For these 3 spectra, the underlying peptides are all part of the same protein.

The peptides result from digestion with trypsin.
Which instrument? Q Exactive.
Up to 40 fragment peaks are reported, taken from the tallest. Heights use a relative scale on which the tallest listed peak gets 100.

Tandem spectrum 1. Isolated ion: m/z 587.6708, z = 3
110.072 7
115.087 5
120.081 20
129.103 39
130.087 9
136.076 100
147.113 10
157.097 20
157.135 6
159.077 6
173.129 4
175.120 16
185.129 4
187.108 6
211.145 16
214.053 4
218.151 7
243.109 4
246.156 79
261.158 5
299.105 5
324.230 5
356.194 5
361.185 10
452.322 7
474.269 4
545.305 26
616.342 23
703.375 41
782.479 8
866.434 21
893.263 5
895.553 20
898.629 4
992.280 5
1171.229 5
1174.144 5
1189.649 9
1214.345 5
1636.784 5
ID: VGSSIKPLIYSAAIDAR (secure, 99%)
Matched peaks:
110.072 7 none
115.087 5 none
120.081 20 none
129.103 39 a2
130.087 9 none
136.076 100 Imm-Y
147.113 10 none
157.097 20 b2
157.135 6 int AI-CO
159.077 6 int SA
173.129 4 none
175.120 16 y1
185.129 4 int AI
187.108 6 none
211.145 16 int PL
214.053 4 none
218.151 7 none
243.109 4 none
246.156 79 y2
261.158 5 none
299.105 5 none
324.230 5 int PLI
356.194 5 none
361.185 10 y3
452.322 7 int IKPL
474.269 4 y4
545.305 26 y5
616.342 23 y6
703.375 41 y7
782.479 8 b8
866.434 21 y8
893.263 5 none
895.553 20 b9
898.629 4 none
992.280 5 none
1171.229 5 none
1174.144 5 none
1189.649 9 y11
1214.345 5 none
1636.784 5 none

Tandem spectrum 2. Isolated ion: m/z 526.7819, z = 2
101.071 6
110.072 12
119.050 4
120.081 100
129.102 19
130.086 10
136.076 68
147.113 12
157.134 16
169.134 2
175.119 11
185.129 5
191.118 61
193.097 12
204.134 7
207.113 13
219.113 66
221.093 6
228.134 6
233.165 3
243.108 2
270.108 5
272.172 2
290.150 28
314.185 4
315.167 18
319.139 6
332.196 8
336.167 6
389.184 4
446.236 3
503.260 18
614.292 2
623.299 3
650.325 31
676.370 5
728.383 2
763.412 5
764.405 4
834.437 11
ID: AFAIFGNQGK (secure, 99%)
Matched peaks:
101.071 6 Imm-Q
110.072 12 none
119.050 4 none
120.081 100 Imm-F
129.102 19 y1-H2O
130.086 10 y1-NH3
136.076 68 none
147.113 12 y1
157.134 16 int AI-CO
169.134 2 none
175.119 11 none
185.129 5 int AI
191.118 61 a2
193.097 12 none
204.134 7 y2
207.113 13 none
219.113 66 b2
221.093 6 none
228.134 6 none
233.165 3 none
243.108 2 int NQ
270.108 5 none
272.172 2 none
290.150 28 b3
314.185 4 y3-H2O
315.167 18 y3-NH3
319.139 6 int FGN
332.196 8 y3
336.167 6 none
389.184 4 none
446.236 3 y4
503.260 18 y5
614.292 2 none
623.299 3 none
650.325 31 y6
676.370 5 none
728.383 2 none
763.412 5 y7
764.405 4 none
834.437 11 none

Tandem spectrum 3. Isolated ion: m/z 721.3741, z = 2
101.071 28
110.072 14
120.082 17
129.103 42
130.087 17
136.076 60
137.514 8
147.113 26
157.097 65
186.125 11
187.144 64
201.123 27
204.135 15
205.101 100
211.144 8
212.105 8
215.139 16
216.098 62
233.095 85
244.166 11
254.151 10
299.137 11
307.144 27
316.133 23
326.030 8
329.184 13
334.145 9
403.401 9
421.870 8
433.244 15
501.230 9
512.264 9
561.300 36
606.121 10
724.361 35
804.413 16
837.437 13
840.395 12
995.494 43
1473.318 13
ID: TMTLGTLYGASAAGK (secure, 99%)
Matched peaks:
101.071 28 none
110.072 14 none
120.082 17 none
129.103 42 y1-H2O
130.087 17 y1-NH3
136.076 60 Imm-Y
137.514 8 none
147.113 26 y1
157.097 65 none
186.125 11 y2-H2O
187.144 64 int TL-CO
201.123 27 none
204.135 15 y2
205.101 100 a2
211.144 8 none
212.105 8 none
215.139 16 int TL
216.098 62 int GAS
233.095 85 b2
244.166 11 none
254.151 10 none
299.137 11 none
307.144 27 none
316.133 23 b3-H2O
326.030 8 none
329.184 13 y4-NH3
334.145 9 b3
403.401 9 none
421.870 8 none
433.244 15 y5
501.230 9 none
512.264 9 none
561.300 36 y7
606.121 10 none
724.361 35 y8
804.413 16 none
837.437 13 y9
840.395 12 none
995.494 43 none
1473.318 13 none

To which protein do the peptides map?
peptidoglycan glycosyltransferase (TPE_2231, S5ZWE5, Treponema pedis).

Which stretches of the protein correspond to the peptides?
VGSSIKPLIYSAAIDAR (460-476), AFAIFGNQGK (579-588), TMTLGTLYGASAAGK (642-656).

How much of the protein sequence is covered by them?
42 out of 867 residues (5%).